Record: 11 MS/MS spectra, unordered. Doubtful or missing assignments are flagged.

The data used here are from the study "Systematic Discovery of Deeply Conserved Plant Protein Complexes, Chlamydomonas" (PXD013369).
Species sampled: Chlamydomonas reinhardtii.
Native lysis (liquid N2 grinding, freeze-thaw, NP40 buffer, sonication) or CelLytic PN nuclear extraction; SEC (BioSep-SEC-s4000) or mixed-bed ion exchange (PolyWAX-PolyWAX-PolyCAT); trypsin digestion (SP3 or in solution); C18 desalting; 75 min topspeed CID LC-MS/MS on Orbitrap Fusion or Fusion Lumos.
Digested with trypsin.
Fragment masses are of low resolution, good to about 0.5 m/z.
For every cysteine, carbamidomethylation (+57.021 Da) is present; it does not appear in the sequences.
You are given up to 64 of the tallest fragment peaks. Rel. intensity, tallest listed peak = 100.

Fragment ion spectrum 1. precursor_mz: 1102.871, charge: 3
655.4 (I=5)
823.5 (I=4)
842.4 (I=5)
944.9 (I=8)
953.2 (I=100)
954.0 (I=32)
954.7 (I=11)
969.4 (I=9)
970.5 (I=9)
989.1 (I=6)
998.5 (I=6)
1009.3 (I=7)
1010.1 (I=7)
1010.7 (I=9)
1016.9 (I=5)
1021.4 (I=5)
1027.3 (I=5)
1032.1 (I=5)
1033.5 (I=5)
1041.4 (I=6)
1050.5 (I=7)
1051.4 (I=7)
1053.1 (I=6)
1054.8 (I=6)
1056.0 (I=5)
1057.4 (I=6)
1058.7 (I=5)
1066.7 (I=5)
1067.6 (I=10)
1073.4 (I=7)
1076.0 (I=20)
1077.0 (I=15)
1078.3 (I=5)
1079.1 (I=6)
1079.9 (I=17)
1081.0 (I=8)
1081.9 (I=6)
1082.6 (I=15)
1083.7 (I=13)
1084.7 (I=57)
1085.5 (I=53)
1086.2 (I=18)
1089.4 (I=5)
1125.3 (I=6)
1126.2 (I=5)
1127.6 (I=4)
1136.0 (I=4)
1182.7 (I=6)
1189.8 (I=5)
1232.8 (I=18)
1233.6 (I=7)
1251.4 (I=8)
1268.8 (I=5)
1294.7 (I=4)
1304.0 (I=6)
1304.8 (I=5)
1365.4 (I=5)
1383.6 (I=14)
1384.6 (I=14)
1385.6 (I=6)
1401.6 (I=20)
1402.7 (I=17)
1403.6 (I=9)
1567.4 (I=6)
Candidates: {"ELAADAEAASQSGSLPGGGGAQQAVLN(+0.98)SLFDAFR": 0.60, "ELAADAEAASQSGSLPGGGGAQQAVLNSLFDAFR via the M+1 peak": 0.25, "something else": 0.15}
Interpreted peaks for the first candidate: [(655.4, "y5"), (1182.7, "y10"), (953.2, "y19^2"), (1010.1, "y20^2"), (1189.8, "y24^2"), (1268.8, "y26^2"), (842.4, "b9"), (1057.4, "b11"), (1401.6, "b15"), (1127.6, "b12-NH3"), (1383.6, "b15-H2O"), (1384.6, "b15-NH3"), (954.7, "b22-H2O^2"), (1385.6, "b15-NH3 iso1"), (1402.7, "b15 iso1")]

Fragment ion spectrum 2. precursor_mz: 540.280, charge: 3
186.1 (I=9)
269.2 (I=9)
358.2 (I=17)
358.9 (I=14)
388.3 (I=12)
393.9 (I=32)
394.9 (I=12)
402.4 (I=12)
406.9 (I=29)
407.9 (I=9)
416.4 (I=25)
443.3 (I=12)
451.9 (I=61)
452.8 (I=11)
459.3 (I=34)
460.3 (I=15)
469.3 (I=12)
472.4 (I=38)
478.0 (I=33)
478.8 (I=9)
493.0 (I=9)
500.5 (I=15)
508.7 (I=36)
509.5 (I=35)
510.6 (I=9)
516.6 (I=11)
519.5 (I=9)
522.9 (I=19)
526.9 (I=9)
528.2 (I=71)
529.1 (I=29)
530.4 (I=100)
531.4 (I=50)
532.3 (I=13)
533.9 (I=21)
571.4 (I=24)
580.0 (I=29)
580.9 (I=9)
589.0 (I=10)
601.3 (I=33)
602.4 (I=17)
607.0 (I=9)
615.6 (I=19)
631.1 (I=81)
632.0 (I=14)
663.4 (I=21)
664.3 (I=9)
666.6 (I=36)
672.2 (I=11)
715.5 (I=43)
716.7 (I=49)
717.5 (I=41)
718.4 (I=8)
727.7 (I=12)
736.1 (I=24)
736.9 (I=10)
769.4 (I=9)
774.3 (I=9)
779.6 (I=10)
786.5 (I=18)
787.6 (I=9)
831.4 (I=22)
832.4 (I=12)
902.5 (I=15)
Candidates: {"ANTAPHLTPQQFHR via the M+1 peak": 0.99}
Calculated monoisotopic mass: 1616.8172 Da
Cleavages seen: 6 of 13
Interpreted peaks: [(459.3, "y3"), (715.5, "y5"), (406.9, "y6^2"), (631.1, "y10^2"), (666.6, "y11^2"), (716.7, "y12^2"), (186.1, "b2"), (358.2, "b4"), (269.2, "b3-H2O"), (516.6, "b10^2 or y13^3")]

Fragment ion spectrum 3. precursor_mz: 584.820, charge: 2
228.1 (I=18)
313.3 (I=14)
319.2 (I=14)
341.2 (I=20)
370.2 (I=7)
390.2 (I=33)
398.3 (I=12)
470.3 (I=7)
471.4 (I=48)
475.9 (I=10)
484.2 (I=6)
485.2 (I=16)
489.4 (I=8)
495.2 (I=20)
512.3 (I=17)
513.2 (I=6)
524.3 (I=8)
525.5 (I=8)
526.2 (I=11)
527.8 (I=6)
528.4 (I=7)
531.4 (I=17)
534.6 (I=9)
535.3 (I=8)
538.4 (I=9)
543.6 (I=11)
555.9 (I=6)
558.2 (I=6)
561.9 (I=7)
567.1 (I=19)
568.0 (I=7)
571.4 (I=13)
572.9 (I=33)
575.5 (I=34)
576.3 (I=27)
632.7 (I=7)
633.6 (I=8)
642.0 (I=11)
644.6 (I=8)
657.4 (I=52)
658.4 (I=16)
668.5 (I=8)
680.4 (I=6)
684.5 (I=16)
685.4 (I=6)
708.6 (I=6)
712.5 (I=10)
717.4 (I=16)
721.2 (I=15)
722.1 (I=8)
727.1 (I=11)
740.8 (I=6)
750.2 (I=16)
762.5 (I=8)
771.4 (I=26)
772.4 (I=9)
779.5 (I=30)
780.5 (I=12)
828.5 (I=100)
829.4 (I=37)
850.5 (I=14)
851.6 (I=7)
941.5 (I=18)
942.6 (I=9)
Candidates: {"GGIIGNPAVAN(+0.98)GK": 0.95}
Calculated monoisotopic mass: 1167.6248 Da
Cleavages seen: 8 of 12
Interpreted peaks: [(319.2, "y3"), (390.2, "y4"), (489.4, "y5"), (657.4, "y7"), (771.4, "y8"), (828.5, "y9"), (941.5, "y10"), (471.4, "y10^2"), (527.8, "y11^2"), (228.1, "b3"), (341.2, "b4"), (398.3, "b5"), (512.3, "b6"), (680.4, "b8"), (779.5, "b9"), (850.5, "b10"), (495.2, "b6-NH3"), (762.5, "b9-NH3"), (313.3, "a4"), (370.2, "a5"), (575.5, "precursor-H2O^2"), (513.2, "b6 iso1"), (658.4, "y7 iso1"), (772.4, "y8 iso1"), (780.5, "b9 iso1"), (829.4, "y9 iso1"), (851.6, "b10 iso1"), (942.6, "y10 iso1")]

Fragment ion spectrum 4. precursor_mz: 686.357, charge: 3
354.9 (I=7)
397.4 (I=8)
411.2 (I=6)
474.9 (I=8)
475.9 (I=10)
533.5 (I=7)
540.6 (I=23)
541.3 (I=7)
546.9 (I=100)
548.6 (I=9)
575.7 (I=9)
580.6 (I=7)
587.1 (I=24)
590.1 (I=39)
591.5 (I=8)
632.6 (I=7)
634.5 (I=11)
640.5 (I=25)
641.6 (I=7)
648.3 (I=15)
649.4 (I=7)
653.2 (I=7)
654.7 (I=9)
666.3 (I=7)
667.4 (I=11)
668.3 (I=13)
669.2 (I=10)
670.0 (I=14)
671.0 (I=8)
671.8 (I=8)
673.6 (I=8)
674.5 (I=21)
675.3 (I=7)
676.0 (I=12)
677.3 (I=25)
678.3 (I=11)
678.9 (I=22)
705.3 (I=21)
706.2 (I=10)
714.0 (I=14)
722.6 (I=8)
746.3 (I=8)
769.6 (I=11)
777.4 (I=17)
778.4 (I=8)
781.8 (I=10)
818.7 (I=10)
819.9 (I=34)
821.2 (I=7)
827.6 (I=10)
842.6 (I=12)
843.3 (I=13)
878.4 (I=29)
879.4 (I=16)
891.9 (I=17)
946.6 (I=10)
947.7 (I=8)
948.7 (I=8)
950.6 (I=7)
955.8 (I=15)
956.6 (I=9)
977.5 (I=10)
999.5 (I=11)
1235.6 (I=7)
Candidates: {"RKPQVVIEEVTEEDEQK via the M+1 peak": 0.99}
Calculated monoisotopic mass: 2055.0484 Da
Cleavages seen: 9 of 16
Interpreted peaks: [(648.3, "y5"), (777.4, "y6"), (878.4, "y7"), (977.5, "y8"), (1235.6, "y10"), (475.9, "b8^2"), (540.6, "b9^2"), (590.1, "b10^2"), (640.5, "b11^2"), (705.3, "b12^2"), (769.6, "b13^2"), (891.9, "b15^2"), (955.8, "b16^2"), (591.5, "b5-H2O"), (946.6, "b16-H2O^2"), (649.4, "y5 iso1"), (778.4, "y6 iso1"), (879.4, "y7 iso1")]

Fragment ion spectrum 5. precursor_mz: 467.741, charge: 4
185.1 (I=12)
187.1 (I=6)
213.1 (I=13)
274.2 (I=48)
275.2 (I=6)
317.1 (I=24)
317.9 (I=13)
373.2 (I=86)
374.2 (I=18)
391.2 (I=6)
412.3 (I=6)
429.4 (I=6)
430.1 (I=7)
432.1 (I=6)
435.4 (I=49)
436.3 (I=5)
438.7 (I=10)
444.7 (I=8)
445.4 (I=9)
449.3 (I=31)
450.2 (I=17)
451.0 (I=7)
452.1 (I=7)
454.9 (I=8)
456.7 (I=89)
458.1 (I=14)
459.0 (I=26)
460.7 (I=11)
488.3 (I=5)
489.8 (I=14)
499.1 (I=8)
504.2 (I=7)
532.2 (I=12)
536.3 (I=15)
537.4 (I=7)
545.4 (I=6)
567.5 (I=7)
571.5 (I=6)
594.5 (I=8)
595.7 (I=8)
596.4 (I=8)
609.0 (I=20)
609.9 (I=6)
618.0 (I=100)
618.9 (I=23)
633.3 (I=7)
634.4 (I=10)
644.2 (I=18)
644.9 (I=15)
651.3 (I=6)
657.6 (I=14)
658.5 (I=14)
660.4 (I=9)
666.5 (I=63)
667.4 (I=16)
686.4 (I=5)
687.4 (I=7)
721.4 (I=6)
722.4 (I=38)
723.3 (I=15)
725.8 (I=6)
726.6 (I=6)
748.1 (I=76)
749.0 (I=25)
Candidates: {"AYKDLEHFETPYVVR via the M+1 peak": 0.99}
Calculated monoisotopic mass: 1865.9312 Da
Cleavages seen: 6 of 14
Interpreted peaks: [(274.2, "y2"), (373.2, "y3"), (536.3, "y4"), (633.3, "y5"), (429.4, "b7^2"), (567.5, "b9^2"), (618.0, "b10^2"), (666.5, "b11^2"), (748.1, "b12^2"), (499.1, "b12^3"), (532.2, "b13^3"), (609.0, "b10-H2O^2"), (374.2, "y3 iso1"), (537.4, "y4 iso1")]

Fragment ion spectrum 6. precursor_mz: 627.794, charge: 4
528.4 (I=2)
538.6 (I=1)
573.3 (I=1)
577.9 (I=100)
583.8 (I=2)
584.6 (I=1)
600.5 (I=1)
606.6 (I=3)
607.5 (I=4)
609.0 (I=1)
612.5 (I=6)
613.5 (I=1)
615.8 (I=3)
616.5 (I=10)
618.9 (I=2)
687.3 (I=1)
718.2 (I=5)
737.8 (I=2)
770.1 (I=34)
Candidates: {"AEPGAEEHAAGGGHAAAGAHAGAGNAAAR via the M+1 peak": 0.85, "something else": 0.15}
Calculated monoisotopic mass: 2506.1446 Da
Cleavages seen: 2 of 28
Interpreted peaks: [(618.9, "y15^2"), (770.1, "y27^3")]

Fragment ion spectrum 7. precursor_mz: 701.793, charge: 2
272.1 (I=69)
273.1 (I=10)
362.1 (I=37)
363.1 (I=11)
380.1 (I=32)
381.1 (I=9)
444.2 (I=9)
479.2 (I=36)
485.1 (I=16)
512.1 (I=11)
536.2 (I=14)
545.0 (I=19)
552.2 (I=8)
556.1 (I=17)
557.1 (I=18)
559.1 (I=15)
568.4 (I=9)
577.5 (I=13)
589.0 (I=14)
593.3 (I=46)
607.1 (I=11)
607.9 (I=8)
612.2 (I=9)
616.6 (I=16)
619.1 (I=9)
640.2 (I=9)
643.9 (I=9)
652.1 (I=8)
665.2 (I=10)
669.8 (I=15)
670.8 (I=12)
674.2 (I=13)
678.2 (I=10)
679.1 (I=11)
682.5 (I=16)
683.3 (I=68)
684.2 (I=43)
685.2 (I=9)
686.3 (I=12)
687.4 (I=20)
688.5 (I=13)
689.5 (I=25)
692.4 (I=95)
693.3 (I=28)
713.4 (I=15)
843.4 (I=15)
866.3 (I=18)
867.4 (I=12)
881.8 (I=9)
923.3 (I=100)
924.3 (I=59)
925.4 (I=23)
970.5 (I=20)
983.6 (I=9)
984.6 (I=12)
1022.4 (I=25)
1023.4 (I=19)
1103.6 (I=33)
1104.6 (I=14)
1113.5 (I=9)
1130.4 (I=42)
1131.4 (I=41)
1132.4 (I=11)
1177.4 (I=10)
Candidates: {"DTYVGCFDGDPR via the M+1 peak": 0.99}
Calculated monoisotopic mass: 1400.5667 Da
Cleavages seen: 8 of 11
Interpreted peaks: [(272.1, "y2"), (444.2, "y4"), (559.1, "y5"), (866.3, "y7"), (923.3, "y8"), (1022.4, "y9"), (593.3, "y10^2"), (643.9, "y11^2"), (380.1, "b3"), (479.2, "b4"), (536.2, "b5"), (843.4, "b7"), (1130.4, "b10"), (362.1, "b3-H2O"), (678.2, "b6-H2O"), (692.4, "precursor-H2O^2"), (363.1, "b3-H2O iso1"), (381.1, "b3 iso1"), (867.4, "y7 iso1"), (924.3, "y8 iso1"), (1023.4, "y9 iso1")]

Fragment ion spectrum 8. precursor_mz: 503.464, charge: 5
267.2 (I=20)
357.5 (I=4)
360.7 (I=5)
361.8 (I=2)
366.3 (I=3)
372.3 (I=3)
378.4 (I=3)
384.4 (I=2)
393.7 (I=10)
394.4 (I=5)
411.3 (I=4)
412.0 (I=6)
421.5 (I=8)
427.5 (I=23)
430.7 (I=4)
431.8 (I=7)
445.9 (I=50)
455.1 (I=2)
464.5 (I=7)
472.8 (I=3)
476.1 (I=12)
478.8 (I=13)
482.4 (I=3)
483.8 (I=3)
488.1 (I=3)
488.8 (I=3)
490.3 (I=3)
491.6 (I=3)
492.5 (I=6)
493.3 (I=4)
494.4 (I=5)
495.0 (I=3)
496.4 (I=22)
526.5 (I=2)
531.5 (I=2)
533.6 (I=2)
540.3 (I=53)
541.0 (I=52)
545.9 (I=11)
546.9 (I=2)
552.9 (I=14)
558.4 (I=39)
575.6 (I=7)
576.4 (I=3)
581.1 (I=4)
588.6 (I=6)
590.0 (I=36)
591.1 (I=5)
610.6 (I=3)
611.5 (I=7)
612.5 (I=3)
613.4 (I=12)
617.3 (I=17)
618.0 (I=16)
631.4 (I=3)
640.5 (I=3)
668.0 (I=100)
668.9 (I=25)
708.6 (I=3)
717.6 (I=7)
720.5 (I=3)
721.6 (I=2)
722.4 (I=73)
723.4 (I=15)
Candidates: {"RKPQVVIEEVTEEDEQKEQAK via the M+1 peak": 0.99}
Calculated monoisotopic mass: 2511.2817 Da
Cleavages seen: 5 of 20
Interpreted peaks: [(552.9, "y9^2"), (617.3, "y10^2"), (668.0, "y11^2"), (445.9, "y11^3"), (478.8, "y12^3"), (476.1, "b8^2"), (540.3, "b9^2"), (590.0, "b10^2"), (393.7, "b10^3"), (427.5, "b11^3"), (267.2, "b2-H2O")]

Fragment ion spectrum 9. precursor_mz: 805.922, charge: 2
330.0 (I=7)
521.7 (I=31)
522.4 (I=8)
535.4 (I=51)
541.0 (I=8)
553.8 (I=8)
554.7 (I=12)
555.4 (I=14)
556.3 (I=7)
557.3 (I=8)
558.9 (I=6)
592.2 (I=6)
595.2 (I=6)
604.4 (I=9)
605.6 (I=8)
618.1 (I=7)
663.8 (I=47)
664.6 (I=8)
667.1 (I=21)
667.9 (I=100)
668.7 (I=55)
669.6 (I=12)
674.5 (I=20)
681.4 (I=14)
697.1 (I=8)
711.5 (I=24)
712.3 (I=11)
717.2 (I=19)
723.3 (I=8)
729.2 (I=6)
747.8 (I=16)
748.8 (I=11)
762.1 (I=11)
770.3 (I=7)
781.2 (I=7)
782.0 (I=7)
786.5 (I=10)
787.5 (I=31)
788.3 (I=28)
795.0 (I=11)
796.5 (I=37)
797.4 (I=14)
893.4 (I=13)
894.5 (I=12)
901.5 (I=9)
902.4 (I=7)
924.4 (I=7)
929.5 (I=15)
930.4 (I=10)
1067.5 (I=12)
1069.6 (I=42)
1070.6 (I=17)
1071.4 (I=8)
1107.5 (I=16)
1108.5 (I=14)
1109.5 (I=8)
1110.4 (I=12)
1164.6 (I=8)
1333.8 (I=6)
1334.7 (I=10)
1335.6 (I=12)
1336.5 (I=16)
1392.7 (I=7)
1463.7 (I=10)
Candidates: {"YVVAQRPDSFQTAK via the M+1 peak": 0.70, "something else": 0.30}
Interpreted peaks: [(681.4, "y6"), (893.4, "y8"), (674.5, "y12^2"), (929.5, "b8"), (1392.7, "b12"), (1463.7, "b13"), (786.5, "a7"), (930.4, "b8 iso1")]

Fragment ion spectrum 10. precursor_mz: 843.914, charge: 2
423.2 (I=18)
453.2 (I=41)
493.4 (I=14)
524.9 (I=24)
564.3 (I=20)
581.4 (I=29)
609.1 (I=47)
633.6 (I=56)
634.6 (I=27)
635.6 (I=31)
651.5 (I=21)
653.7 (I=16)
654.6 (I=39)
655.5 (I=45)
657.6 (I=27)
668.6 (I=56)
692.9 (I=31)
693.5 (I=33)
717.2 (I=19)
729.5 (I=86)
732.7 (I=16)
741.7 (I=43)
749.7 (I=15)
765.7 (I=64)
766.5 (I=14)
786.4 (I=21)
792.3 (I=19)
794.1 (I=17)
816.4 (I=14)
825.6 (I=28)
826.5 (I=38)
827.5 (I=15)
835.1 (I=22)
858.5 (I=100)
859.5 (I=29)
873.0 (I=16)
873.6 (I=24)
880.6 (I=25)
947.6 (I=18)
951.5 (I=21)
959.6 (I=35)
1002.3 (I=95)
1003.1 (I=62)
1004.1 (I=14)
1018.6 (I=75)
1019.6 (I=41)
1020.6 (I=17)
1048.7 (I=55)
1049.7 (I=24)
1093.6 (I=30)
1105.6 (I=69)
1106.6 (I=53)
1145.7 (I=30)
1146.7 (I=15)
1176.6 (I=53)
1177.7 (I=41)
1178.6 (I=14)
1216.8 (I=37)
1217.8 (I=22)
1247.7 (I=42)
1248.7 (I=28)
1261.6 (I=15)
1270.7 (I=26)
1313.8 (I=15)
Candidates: {"VGPNAAASPECLSEGVK via the M+1 peak": 0.99}
Calculated monoisotopic mass: 1684.8090 Da
Cleavages seen: 5 of 16
Interpreted peaks: [(1018.6, "y9"), (1105.6, "y10"), (1176.6, "y11"), (1247.7, "y12"), (794.1, "y16^2"), (581.4, "b7"), (668.6, "b8"), (493.4, "b6-NH3"), (564.3, "b7-NH3"), (1019.6, "y9 iso1"), (1106.6, "y10 iso1"), (1177.7, "y11 iso1"), (1248.7, "y12 iso1")]

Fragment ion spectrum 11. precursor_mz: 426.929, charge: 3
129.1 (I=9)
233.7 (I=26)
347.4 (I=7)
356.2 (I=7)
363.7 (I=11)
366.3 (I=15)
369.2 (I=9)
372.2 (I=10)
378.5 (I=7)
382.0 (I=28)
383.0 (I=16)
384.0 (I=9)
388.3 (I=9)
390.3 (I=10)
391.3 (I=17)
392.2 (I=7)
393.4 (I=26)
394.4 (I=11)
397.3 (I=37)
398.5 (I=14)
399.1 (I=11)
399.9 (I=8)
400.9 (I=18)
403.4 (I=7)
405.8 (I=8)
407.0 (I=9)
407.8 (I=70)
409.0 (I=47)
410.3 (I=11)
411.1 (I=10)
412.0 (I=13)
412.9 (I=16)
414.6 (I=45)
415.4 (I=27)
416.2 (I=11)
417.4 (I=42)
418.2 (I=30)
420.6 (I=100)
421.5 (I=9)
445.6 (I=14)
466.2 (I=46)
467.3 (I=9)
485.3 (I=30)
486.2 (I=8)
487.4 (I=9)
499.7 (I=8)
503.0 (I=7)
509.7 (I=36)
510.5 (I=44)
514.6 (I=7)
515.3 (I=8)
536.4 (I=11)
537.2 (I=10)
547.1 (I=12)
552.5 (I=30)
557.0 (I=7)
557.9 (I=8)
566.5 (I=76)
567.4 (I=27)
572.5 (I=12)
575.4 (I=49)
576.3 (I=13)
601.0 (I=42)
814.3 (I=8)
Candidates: {"RVTKPELGHLK via the M+1 peak": 0.95}
Calculated monoisotopic mass: 1276.7616 Da
Cleavages seen: 5 of 10
Interpreted peaks: [(485.3, "b4"), (356.2, "b6^2"), (412.9, "b7^2"), (509.7, "b9^2"), (566.5, "b10^2"), (503.0, "y9-H2O^2"), (347.4, "b6-H2O^2"), (397.3, "y3 or y7^2"), (420.6, "precursor-H2O^3"), (486.2, "b4 iso1")]